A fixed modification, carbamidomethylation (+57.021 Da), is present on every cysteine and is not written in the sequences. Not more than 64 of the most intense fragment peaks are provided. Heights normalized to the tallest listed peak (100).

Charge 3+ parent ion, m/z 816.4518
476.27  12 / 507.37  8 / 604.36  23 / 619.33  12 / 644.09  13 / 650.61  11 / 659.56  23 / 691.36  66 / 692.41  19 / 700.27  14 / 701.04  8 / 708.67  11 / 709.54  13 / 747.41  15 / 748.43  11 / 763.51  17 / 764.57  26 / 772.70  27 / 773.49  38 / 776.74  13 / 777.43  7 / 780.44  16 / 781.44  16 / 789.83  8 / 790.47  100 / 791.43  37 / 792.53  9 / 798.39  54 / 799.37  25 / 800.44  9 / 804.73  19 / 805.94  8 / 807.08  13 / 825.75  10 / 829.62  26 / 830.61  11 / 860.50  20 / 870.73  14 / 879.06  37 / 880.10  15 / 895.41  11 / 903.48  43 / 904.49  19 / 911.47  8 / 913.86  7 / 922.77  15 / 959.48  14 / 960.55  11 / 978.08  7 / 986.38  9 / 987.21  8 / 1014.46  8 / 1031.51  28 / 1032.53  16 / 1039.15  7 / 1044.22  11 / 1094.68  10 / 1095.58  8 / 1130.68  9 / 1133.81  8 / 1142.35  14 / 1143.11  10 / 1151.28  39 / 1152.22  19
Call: EKLAENLPPPEVVQIVSQDTIK (confidence 0.99)
Molecular formula: C109H183N27O36
Calculated mass: 2446.3319 Da
Precursor mass error: +0.7 ppm
Matched intensity: 57%
Backbone bonds with an ion: 13 of 21
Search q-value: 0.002
Specificity: one end was not made by the enzyme
Peaks accounted for:
y(4) 476.27
y(5) 604.36
y(6) 691.36
y(7) 790.47
y(8) 903.48
y(9) 1031.51
y(10) 1130.68
y(14)^2 777.43
y(19)^2 1039.15
b(7) 798.39
b(8) 895.41
b(12)^2 659.56
b(15)^2 829.62
b(16)^2 879.06
b(17)^2 922.77
b(19)^2 1044.22
b(20)^2 1094.68
b(21)^2 1151.28
b(7)-H2O 780.44
b(7)-NH3 781.44
y(6) 13C 692.41
y(7) 13C 791.43
b(7) 13C 799.37
y(8) 13C 904.49
y(9) 13C 1032.53

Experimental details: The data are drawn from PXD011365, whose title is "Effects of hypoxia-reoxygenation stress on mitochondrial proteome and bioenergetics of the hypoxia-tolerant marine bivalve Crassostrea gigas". The sample was obtained from Magallana gigas. Sample conditions: material: gill mitochondria; extract: phosphoprotein-enriched mitochondrial proteins. The enzyme used for digestion was trypsin. Precursors were fragmented using CID. Fragments were measured at unit resolution, so match them within 0.5 m/z.